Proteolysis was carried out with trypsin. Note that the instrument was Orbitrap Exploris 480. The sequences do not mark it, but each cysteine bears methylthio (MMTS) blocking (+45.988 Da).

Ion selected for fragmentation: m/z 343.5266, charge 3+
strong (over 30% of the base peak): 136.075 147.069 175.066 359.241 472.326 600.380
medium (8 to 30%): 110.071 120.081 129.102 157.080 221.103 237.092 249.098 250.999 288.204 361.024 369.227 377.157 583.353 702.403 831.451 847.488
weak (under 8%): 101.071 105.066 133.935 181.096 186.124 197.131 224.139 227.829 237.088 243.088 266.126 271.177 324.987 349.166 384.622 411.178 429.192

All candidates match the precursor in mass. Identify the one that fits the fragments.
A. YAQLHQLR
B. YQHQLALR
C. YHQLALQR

B fits best.

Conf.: secure
Peaks accounted for:
y2	288.204
y3	359.241
y4	472.326
y5	600.380
y6^2	369.227
b3	429.192
y2-17	271.177
y5-17	583.353
b3-18	411.178
int(QH)	266.126
immonium Q	101.071
immonium H	110.071
immonium Y	136.075